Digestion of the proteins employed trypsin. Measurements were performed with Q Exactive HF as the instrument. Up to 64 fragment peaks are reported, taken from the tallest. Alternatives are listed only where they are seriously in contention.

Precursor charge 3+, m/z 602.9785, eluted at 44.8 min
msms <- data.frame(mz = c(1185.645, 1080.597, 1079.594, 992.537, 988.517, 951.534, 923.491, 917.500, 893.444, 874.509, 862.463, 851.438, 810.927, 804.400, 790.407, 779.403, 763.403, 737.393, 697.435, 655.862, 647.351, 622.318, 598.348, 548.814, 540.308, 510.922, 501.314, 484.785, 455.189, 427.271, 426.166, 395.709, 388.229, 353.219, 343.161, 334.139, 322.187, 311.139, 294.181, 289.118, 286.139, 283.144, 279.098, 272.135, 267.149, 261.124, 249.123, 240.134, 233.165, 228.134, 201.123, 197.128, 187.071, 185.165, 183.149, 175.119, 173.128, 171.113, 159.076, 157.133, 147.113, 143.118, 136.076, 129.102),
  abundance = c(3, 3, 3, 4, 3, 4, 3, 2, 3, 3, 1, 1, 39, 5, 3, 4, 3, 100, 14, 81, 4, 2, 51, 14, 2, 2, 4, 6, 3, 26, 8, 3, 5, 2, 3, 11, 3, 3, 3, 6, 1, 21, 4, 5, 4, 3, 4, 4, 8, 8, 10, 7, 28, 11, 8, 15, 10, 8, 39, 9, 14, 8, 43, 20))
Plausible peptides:
#1 DAFYDVQDRPVIVGGR, 0.99
PTMs: none
Chemical formula: C80H123N23O25
Monoisotopic mass: 1805.9060 Da
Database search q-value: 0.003
Ion assignments: [(175.119, "y(1)"), (388.229, "y(4)"), (501.314, "y(5)"), (697.435, "y(7)"), (427.271, "y(8)++"), (484.785, "y(9)++"), (548.814, "y(10)++"), (598.348, "y(11)++"), (655.862, "y(12)++"), (737.393, "y(13)++"), (810.927, "y(14)++"), (187.071, "b(2)"), (334.139, "b(3)"), (272.135, "y(3)-NH3"), (951.534, "y(9)-NH3"), (1079.594, "y(10)-NH3"), (647.351, "y(12)-NH3++"), (159.076, "a(2)"), (197.128, "int. PV"), (228.134, "int. VQ"), (279.098, "int. YD"), (283.144, "int. FY-CO"), (311.139, "int. FY"), (343.161, "int. DVQ"), (426.166, "int. FYD"), (136.076, "imm(Y)"), (1080.597, "y(10)-NH3 M+1")]